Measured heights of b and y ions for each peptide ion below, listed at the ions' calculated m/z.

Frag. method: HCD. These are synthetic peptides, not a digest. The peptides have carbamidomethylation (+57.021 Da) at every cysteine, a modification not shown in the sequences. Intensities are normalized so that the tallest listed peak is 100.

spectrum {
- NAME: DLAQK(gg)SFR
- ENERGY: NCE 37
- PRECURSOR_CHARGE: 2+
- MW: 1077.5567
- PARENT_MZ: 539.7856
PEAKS
175.119[26] "y1",
229.118[75] "b2",
300.155[12] "b3",
322.187[17] "y2",
326.182[2] "y4(2+)",
390.212[3] "y5(2+)",
409.219[62] "y3",
425.730[7] "y6(2+)",
428.214[1] "b4",
651.357[68] "y4",
779.416[55] "y5",
850.453[100] "y6"
}

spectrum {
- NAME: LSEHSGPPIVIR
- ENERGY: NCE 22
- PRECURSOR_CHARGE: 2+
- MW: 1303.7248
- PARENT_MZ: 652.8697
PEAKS
175.119[16] "y1",
201.123[2] "b2",
288.203[8] "y2",
387.271[9] "y3",
467.225[46] "b4",
488.290[100] "y9(2+)",
552.812[47] "y10(2+)",
554.257[59] "b5",
596.328[35] "y11(2+)",
597.408[4] "y5",
611.278[33] "b6",
694.461[47] "y6",
708.331[2] "b7",
751.482[73] "y7",
838.515[75] "y8",
975.573[6] "y9",
1130.620[11] "b11"
}

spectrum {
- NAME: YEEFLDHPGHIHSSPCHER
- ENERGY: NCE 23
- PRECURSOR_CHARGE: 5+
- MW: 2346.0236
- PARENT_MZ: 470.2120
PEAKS
175.119[6] "y1",
293.113[65] "b2",
304.162[9] "y2",
337.147[21] "y8(3+)",
349.656[22] "y5(2+)",
374.842[19] "y9(3+)",
393.172[2] "y6(2+)",
422.156[7] "b3",
436.688[18] "y7(2+)",
439.535[5] "y11(3+)",
441.220[22] "y3",
467.701[7] "b7(2+)",
471.886[100] "y12(3+)",
505.217[30] "y8(2+)",
517.573[29] "y13(3+)",
550.583[6] "b14(3+)",
555.915[39] "y14(3+)",
561.759[5] "y9(2+)",
593.609[51] "y15(3+)",
601.251[4] "y4",
613.267[7] "b10(2+)",
642.632[55] "y16(3+)",
685.646[5] "y17(3+)",
698.304[17] "y5",
707.326[28] "y12(2+)",
785.336[2] "y6",
872.368[7] "y7"
}

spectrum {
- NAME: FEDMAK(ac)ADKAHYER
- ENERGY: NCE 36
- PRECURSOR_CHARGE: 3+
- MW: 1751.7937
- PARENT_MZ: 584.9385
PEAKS
175.119[34] "y1",
277.118[34] "b2",
302.646[7] "y4(2+)",
304.162[14] "y2",
392.145[35] "b3",
402.212[17] "y6(2+)",
459.725[7] "y7(2+)",
467.225[33] "y3",
495.244[20] "y8(2+)",
580.296[64] "y9(2+)",
604.284[55] "y4",
615.815[59] "y10(2+)",
675.321[62] "y5",
681.335[39] "y11(2+)",
738.849[62] "y12(2+)",
803.416[70] "y6",
918.443[58] "y7",
989.480[100] "y8",
1159.585[30] "y9",
1230.623[20] "y10"
}

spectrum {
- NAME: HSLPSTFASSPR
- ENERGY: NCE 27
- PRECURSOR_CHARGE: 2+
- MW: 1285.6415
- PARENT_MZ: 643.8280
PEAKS
175.119[1] "y1",
225.098[67] "b2",
272.172[2] "y2",
338.182[41] "b3",
359.204[1] "y3",
475.241[8] "y9(2+)",
517.273[3] "y5",
531.783[6] "y10(2+)",
664.341[4] "y6",
765.389[2] "y7",
852.421[5] "y8",
949.474[100] "y9",
1062.558[33] "y10",
1149.590[25] "y11"
}

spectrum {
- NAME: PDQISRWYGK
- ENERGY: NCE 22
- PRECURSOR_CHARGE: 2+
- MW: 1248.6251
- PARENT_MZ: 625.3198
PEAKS
147.113[13] "y1",
204.134[28] "y2",
213.087[10] "b2",
341.146[26] "b3",
367.198[13] "y3",
454.230[10] "b4",
519.280[100] "y8(2+)",
523.756[10] "b8(2+)",
552.267[7] "b9(2+)",
576.793[28] "y9(2+)",
697.363[10] "b6",
709.378[4] "y5",
796.410[34] "y6",
883.442[13] "b7",
909.494[14] "y7",
1037.553[14] "y8",
1046.505[33] "b8",
1103.527[12] "b9",
1152.580[10] "y9"
}